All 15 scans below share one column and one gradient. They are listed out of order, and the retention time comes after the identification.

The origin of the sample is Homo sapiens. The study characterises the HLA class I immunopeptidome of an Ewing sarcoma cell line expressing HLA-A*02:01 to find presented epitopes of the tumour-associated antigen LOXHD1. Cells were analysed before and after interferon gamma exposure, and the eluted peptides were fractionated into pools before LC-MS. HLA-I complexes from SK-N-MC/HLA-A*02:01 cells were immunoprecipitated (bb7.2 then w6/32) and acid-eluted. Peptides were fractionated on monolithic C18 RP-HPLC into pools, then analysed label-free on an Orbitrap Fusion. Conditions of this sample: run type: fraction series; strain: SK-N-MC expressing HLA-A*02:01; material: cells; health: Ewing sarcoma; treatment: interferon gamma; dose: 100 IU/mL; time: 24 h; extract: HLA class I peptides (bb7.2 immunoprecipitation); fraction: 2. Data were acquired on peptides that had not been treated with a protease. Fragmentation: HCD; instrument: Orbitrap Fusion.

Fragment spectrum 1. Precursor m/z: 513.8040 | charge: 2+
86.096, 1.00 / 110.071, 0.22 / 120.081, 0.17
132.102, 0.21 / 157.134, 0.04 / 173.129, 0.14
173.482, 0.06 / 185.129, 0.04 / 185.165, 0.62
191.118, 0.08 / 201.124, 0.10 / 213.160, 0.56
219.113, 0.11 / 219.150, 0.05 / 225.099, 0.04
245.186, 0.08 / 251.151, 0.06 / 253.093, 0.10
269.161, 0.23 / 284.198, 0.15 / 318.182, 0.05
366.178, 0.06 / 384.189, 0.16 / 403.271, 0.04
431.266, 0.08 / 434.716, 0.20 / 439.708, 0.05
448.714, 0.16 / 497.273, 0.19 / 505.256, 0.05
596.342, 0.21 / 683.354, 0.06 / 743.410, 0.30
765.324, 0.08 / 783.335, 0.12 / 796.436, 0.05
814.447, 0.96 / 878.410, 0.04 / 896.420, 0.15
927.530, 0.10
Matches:
* VLAFVLDHL | confident
Labelled peaks: imm(L/I) = 86.096, imm(H) = 110.071, imm(F) = 120.081, y_1 = 132.102, int LA-CO = 157.134, int LA = 185.129, a_2 = 185.165, int AF-CO = 191.118, b_2 = 213.160, int AF = 219.113, int DH-CO = 225.099, y_2-H2O = 251.151, int DH = 253.093, y_2 = 269.161, b_3 = 284.198, int AFV = 318.182, y_3-H2O = 366.178, y_3 = 384.189, a_4 = 403.271, b_4 = 431.266, y_4 = 497.273, y_5 = 596.342, y_6 = 743.410, y_7-H2O = 796.436, y_7 = 814.447, y_8 = 927.530
Retention time: 93.1 min

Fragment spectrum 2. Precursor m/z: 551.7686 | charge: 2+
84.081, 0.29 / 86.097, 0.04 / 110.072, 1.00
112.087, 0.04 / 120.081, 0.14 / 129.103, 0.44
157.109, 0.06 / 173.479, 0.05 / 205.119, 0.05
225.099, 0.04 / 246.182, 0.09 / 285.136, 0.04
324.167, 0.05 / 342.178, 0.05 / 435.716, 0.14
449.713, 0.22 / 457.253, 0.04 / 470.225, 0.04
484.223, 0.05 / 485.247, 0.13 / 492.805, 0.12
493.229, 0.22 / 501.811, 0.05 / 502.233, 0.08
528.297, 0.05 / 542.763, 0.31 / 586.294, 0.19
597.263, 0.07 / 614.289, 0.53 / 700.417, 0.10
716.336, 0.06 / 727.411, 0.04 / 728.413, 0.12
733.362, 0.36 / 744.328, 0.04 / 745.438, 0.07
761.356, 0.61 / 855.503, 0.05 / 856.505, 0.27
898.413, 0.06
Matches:
* RQAEEFHSV | confident
Labelled peaks: imm(H) = 110.072, imm(R-NH3) = 112.087, imm(F) = 120.081, y_2 = 205.119, int HS = 225.099, int FH = 285.136, y_3-H2O = 324.167, y_3 = 342.178, b_7^2 = 449.713, a_4 = 457.253, b_8-H2O^2 = 484.223, b_4 = 485.247, b_8^2 = 493.229, precursor-H2O^2 = 542.763, a_5 = 586.294, b_5-NH3 = 597.263, b_5 = 614.289, a_6 = 733.362, b_6-NH3 = 744.328, b_6 = 761.356, b_7 = 898.413
Retention time: 26.4 min

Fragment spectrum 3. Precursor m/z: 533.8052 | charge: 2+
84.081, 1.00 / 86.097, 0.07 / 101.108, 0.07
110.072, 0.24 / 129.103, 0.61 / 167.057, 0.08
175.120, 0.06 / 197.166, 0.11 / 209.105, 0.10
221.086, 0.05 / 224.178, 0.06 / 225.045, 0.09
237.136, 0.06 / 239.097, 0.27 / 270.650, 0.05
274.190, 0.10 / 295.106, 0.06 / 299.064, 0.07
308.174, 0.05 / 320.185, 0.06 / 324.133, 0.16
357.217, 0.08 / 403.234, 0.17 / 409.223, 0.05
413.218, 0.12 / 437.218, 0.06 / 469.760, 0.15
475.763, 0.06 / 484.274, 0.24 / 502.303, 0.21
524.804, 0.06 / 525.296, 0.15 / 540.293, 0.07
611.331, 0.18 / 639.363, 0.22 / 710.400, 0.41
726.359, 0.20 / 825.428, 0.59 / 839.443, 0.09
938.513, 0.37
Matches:
* KLDAHVERV | confident
Labelled peaks: imm(K-NH3) = 84.081, imm(L/I) = 86.097, a_1 = 101.108, imm(H) = 110.072, int AH = 209.105, b_2-H2O = 224.178, int HV = 237.136, y_2 = 274.190, int AHV = 308.174, y_5^2 = 320.185, int DAH = 324.133, b_3 = 357.217, y_3 = 403.234, y_7^2 = 413.218, int LDAH = 437.218, y_8^2 = 469.760, y_4 = 502.303, precursor-H2O^2 = 524.804, precursor-NH3^2 = 525.296, y_5 = 639.363, y_6 = 710.400, y_7 = 825.428, y_8 = 938.513
Retention time: 26.2 min

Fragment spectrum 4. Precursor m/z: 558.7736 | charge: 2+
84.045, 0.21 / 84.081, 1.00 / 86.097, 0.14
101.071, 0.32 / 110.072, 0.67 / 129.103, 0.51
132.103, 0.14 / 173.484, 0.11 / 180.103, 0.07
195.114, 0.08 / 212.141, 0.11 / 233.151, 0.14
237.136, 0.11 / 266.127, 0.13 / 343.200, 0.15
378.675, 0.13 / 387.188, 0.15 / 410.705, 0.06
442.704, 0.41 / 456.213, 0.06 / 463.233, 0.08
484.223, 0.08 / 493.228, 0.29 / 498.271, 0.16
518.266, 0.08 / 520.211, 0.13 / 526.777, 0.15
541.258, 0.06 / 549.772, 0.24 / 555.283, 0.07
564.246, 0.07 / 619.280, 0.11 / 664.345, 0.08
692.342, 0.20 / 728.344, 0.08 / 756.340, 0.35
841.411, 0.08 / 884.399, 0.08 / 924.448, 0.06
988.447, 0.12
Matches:
* KM(ox)EDVHQTL | confident
Labelled peaks: imm(E-H2O) = 84.045, imm(K-NH3) = 84.081, imm(L/I) = 86.097, imm(Q) = 101.071, imm(H) = 110.072, y_1 = 132.103, b_2-CH4SO = 212.141, y_2 = 233.151, int VH = 237.136, int HQ = 266.127, y_3-H2O = 343.200, b_6^2 = 378.675, b_7^2 = 442.704, b_4-CH4SO = 456.213, b_8-H2O^2 = 484.223, b_8^2 = 493.228, y_4 = 498.271, b_4 = 520.211, precursor-CH4SO^2 = 526.777, precursor-H2O^2 = 549.772, b_5-CH4SO = 555.283, b_5 = 619.280, b_6-CH4SO = 692.342, a_6 = 728.344, b_6 = 756.340, y_7 = 841.411, b_7 = 884.399, y_8-CH4SO = 924.448, y_8 = 988.447
Retention time: 23.4 min

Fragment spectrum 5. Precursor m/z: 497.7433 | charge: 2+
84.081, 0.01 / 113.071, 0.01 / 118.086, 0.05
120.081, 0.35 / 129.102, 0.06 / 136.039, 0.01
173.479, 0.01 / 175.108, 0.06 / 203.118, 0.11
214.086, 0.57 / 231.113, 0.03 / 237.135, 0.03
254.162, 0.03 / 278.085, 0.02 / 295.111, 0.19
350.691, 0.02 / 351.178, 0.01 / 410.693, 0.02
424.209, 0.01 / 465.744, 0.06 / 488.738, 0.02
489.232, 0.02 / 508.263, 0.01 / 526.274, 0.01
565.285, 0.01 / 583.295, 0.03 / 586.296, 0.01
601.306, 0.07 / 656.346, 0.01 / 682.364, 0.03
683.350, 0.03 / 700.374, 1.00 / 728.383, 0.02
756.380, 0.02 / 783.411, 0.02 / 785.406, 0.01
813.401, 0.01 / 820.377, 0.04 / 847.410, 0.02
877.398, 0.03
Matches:
* FM(ox)PRNGTGV | confident
Labelled peaks: y_1 = 118.086, imm(F) = 120.081, y_2 = 175.108, b_2-CH4SO = 231.113, int PR = 254.162, b_2 = 295.111, y_7^2 = 350.691, b_7^2 = 410.693, y_8^2 = 424.209, precursor-CH4SO^2 = 465.744, precursor-H2O^2 = 488.738, precursor-NH3^2 = 489.232, int PRNGT = 526.274, int PRNGTG = 583.295, y_6-NH3 = 586.296, y_7-H2O = 682.364, y_7-NH3 = 683.350, y_7 = 700.374, b_7-CH4SO = 756.380, y_8-CH4SO = 783.411, b_8-CH4SO = 813.401, b_7 = 820.377, y_8 = 847.410, b_8 = 877.398
Retention time: 28.5 min

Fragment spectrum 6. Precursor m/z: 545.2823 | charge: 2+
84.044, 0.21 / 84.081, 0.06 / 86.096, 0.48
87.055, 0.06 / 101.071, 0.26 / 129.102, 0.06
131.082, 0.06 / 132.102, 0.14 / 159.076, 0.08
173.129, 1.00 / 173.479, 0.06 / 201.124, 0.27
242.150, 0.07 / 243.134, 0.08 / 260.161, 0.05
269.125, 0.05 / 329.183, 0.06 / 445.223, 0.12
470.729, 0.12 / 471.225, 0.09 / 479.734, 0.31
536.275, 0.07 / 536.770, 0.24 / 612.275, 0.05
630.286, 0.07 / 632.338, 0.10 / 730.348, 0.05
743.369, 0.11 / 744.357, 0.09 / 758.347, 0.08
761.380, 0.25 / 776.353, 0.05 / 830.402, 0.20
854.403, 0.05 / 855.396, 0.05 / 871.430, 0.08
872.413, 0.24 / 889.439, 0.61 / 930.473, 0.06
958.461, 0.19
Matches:
* SLQERESQL | confident
Labelled peaks: imm(E-H2O) = 84.044, imm(L/I) = 86.096, imm(Q) = 101.071, y_1 = 132.102, a_2 = 173.129, b_2 = 201.124, y_2-H2O = 242.150, y_2-NH3 = 243.134, y_2 = 260.161, b_3 = 329.183, y_7^2 = 445.223, b_8-H2O^2 = 470.729, b_8-NH3^2 = 471.225, b_8^2 = 479.734, precursor-H2O^2 = 536.275, precursor-NH3^2 = 536.770, y_5 = 632.338, b_6 = 743.369, y_6-NH3 = 744.357, y_6 = 761.380, b_7 = 830.402, y_7-H2O = 871.430, y_7-NH3 = 872.413, y_7 = 889.439, b_8 = 958.461
Retention time: 33.7 min

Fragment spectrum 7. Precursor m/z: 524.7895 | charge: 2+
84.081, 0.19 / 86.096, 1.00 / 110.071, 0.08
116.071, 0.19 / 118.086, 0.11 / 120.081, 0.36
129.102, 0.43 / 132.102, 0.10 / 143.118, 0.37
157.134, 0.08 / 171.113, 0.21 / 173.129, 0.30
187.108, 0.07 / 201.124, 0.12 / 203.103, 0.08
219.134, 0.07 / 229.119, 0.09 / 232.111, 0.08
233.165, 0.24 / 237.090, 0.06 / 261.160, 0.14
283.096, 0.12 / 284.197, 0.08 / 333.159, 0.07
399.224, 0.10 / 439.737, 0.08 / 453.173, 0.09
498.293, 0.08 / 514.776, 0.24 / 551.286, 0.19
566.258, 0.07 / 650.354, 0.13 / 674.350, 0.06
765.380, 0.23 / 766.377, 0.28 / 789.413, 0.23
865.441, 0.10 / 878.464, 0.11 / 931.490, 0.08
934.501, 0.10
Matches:
* GLLDVTCKTV | confident
Labelled peaks: imm(K-NH3) = 84.081, imm(L/I) = 86.096, y_1 = 118.086, a_2 = 143.118, b_2 = 171.113, y_2-H2O = 201.124, y_2 = 219.134, int LD = 229.119, int CK = 232.111, b_3 = 284.197, int TCK = 333.159, b_4 = 399.224, y_8^2 = 439.737, b_5 = 498.293, y_5 = 551.286, y_6 = 650.354, y_7 = 765.380, y_8 = 878.464, b_9 = 931.490
Retention time: 69.9 min

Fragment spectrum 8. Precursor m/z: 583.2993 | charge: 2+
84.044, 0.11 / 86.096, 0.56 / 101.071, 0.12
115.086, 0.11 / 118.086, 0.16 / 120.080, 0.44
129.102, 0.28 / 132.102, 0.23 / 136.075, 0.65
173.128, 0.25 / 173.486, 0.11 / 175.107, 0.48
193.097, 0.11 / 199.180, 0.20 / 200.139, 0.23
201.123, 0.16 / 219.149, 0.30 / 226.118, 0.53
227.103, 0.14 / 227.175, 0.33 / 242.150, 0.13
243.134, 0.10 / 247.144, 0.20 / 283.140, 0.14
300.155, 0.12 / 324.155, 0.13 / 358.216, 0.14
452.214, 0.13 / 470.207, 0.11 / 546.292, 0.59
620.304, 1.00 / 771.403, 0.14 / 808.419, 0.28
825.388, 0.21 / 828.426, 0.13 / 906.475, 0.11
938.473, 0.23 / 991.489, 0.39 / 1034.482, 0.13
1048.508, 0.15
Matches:
* FVLGEPQGYGV | confident
Labelled peaks: imm(E-H2O) = 84.044, imm(L/I) = 86.096, imm(Q) = 101.071, y_1 = 118.086, imm(F) = 120.080, imm(Y) = 136.075, y_2 = 175.107, a_2 = 219.149, int PQ = 226.118, int EP = 227.103, b_2 = 247.144, int PQG = 283.140, int LGE = 300.155, b_5 = 546.292, y_6 = 620.304, b_7 = 771.403, b_8 = 828.426, b_9 = 991.489, b_10 = 1048.508
Retention time: 83.4 min

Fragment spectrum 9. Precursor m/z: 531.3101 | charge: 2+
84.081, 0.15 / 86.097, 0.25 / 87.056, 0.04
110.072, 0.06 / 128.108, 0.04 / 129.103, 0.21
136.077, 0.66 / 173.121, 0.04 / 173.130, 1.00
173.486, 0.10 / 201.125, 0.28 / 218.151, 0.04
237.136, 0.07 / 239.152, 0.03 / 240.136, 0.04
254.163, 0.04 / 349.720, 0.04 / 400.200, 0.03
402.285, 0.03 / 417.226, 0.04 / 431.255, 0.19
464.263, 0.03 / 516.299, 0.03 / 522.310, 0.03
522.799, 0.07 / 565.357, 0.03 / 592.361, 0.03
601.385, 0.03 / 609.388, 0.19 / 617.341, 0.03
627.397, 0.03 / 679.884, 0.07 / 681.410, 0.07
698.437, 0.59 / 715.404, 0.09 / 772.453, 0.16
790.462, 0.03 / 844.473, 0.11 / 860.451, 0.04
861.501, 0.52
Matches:
* SIYPRVQKA | confident
Labelled peaks: imm(K-NH3) = 84.081, imm(L/I) = 86.097, imm(Y) = 136.077, a_2 = 173.130, b_2 = 201.125, y_2 = 218.151, int PR = 254.163, y_6^2 = 349.720, int YPR = 417.226, y_7^2 = 431.255, int YPRV = 516.299, precursor-H2O^2 = 522.310, precursor-NH3^2 = 522.799, y_5 = 601.385, int PRVQK = 609.388, b_5 = 617.341, y_6-NH3 = 681.410, y_6 = 698.437, b_7 = 844.473, y_7 = 861.501
Retention time: 29.2 min

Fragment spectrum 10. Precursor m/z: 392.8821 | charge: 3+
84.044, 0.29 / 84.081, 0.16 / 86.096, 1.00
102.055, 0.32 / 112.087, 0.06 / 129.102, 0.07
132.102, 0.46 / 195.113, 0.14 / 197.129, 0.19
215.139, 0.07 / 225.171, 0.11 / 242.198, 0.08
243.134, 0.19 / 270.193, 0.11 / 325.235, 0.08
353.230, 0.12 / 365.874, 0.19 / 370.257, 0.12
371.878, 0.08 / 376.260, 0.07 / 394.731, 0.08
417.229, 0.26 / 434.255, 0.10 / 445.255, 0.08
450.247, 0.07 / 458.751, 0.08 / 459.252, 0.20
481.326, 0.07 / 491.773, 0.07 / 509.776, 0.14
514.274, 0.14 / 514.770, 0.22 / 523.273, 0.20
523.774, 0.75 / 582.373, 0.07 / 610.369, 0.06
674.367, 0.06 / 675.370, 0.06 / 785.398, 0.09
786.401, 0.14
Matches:
* RLM(ox)KELEEI | confident
Labelled peaks: imm(E-H2O) = 84.044, imm(K-NH3) = 84.081, imm(L/I) = 86.096, imm(E) = 102.055, imm(R-NH3) = 112.087, y_1 = 132.102, a_2 = 242.198, y_2-H2O = 243.134, b_2 = 270.193, b_3-CH4SO = 353.230, b_3 = 417.229, b_7^2 = 458.751, b_4-CH4SO = 481.326, b_8^2 = 523.273, b_5-CH4SO = 610.369, b_5 = 674.367
Retention time: 45.0 min

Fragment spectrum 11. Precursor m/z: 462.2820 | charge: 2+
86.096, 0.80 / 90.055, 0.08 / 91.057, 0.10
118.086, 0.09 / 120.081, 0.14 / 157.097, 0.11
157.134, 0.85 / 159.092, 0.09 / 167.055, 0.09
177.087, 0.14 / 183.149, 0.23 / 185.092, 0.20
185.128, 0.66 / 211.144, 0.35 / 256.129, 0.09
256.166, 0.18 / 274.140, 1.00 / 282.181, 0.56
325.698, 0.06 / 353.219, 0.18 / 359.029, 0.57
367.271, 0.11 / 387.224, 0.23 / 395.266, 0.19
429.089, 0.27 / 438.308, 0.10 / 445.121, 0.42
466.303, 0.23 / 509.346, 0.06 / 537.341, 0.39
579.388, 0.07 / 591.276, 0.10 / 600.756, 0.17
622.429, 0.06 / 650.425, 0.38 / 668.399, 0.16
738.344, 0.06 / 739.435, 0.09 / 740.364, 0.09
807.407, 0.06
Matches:
* ALAPLAIPSA | confident
Labelled peaks: imm(L/I) = 86.096, y_1 = 90.055, int PS-CO = 157.097, a_2 = 157.134, y_2 = 177.087, int PL-CO = 183.149, int PS = 185.092, b_2 = 185.128, int PL = 211.144, y_3-H2O = 256.129, b_3 = 256.166, y_3 = 274.140, int LAP = 282.181, b_4 = 353.219, y_4 = 387.224, int LAPL = 395.266, a_5 = 438.308, b_5 = 466.303, a_6 = 509.346, b_6 = 537.341, a_7 = 622.429, b_7 = 650.425, y_7 = 668.399, y_8 = 739.435
Retention time: 83.4 min

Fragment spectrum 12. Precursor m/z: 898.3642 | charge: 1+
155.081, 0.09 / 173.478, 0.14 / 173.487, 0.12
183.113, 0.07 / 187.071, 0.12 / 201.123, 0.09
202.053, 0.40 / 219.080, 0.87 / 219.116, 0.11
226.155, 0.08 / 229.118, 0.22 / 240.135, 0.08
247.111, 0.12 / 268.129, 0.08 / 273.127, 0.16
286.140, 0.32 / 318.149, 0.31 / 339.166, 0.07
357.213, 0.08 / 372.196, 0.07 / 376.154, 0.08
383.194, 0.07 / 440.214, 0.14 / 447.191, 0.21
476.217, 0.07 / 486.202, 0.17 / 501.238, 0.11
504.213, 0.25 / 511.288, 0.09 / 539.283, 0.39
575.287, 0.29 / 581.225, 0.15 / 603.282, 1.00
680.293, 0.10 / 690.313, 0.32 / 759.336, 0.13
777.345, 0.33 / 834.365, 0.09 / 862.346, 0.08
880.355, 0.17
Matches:
* AM(ox)VEGVSSC | confident
Labelled peaks: b_2-CH4SO = 155.081, int EG = 187.071, int VE-CO = 201.123, b_2 = 219.080, int M(ox)V-CO = 219.116, int VE = 229.118, int M(ox)V = 247.111, int VEG-H2O = 268.129, int VEG = 286.140, b_3 = 318.149, int M(ox)VE = 376.154, b_4-CH4SO = 383.194, b_5-CH4SO = 440.214, b_4 = 447.191, a_5 = 476.217, b_5-H2O = 486.202, b_5 = 504.213, b_6-CH4SO = 539.283, a_6 = 575.287, y_6 = 581.225, b_6 = 603.282, y_7 = 680.293, b_7 = 690.313, b_8-H2O = 759.336, b_8 = 777.345, precursor-CH4SO = 834.365, precursor-H2O = 880.355
Retention time: 36.1 min

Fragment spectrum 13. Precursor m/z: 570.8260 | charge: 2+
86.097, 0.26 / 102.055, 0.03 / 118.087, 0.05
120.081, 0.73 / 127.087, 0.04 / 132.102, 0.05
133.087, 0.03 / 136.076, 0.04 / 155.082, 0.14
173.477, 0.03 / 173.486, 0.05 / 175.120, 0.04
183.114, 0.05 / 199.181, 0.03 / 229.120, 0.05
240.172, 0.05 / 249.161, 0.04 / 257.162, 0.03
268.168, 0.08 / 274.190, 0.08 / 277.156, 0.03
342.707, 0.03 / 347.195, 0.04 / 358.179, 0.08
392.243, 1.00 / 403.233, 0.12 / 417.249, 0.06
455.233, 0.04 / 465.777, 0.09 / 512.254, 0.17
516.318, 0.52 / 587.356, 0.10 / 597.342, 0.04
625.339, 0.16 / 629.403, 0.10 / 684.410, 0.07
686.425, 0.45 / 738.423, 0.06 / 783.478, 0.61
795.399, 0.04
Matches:
* (pyro)-QVFPGLLERV | confident
Labelled peaks: imm(L/I) = 86.097, imm(E) = 102.055, y_1 = 118.087, imm(F) = 120.081, int PG-CO = 127.087, int PG = 155.082, a_2 = 183.114, y_2-NH3 = 257.162, int PGL = 268.168, y_2 = 274.190, b_3 = 358.179, y_7^2 = 392.243, y_3 = 403.233, b_4 = 455.233, y_8^2 = 465.777, b_5 = 512.254, y_4 = 516.318, a_6 = 597.342, b_6 = 625.339, y_5 = 629.403, y_6 = 686.425, b_7 = 738.423, y_7 = 783.478
Retention time: 108.9 min

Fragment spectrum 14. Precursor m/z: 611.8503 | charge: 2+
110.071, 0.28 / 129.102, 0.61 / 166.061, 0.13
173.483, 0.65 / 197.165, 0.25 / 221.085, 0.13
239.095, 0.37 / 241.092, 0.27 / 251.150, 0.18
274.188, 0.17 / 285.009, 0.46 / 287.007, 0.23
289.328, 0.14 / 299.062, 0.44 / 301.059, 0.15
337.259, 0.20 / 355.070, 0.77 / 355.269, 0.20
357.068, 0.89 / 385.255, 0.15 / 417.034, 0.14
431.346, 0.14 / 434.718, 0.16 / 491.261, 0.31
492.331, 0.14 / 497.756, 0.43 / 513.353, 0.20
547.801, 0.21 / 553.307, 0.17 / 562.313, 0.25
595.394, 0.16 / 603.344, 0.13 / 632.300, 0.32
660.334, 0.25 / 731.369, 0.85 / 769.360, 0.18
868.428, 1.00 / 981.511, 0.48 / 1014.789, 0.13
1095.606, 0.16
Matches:
* KLIHAEQERV | confident
Labelled peaks: imm(H) = 110.071, y_2 = 274.188, b_3-H2O = 337.259, b_3 = 355.269, y_7^2 = 434.718, y_8^2 = 491.261, b_4 = 492.331, y_9^2 = 547.801, b_9^2 = 553.307, precursor-NH3^2 = 603.344, y_5 = 660.334, y_6 = 731.369, y_7 = 868.428, y_8 = 981.511
Retention time: 27.0 min

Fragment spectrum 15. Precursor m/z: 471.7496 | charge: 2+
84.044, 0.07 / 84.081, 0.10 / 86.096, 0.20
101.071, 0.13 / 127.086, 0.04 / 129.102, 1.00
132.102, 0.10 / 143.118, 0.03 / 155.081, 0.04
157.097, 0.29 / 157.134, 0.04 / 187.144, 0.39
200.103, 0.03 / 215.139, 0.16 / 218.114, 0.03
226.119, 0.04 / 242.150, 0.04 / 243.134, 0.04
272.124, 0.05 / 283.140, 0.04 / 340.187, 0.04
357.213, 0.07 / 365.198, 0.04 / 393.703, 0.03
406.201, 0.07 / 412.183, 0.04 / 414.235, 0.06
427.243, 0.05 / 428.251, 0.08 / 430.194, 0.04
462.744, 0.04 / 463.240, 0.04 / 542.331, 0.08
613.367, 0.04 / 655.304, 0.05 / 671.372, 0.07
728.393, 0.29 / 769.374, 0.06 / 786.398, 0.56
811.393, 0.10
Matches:
* GVDEKGPQL | confident
Labelled peaks: imm(E-H2O) = 84.044, imm(K-NH3) = 84.081, imm(L/I) = 86.096, imm(Q) = 101.071, int GP-CO = 127.086, a_2 = 129.102, y_1 = 132.102, int GP = 155.081, b_2 = 157.097, int PQ = 226.119, y_2-H2O = 242.150, y_2-NH3 = 243.134, b_3 = 272.124, int GPQ = 283.140, y_3-NH3 = 340.187, y_3 = 357.213, y_7^2 = 393.703, b_8^2 = 406.201, y_4 = 414.235, int DEKG = 430.194, precursor-H2O^2 = 462.744, y_5 = 542.331, y_6 = 671.372, y_7-NH3 = 769.374, y_7 = 786.398, b_8 = 811.393
Retention time: 35.3 min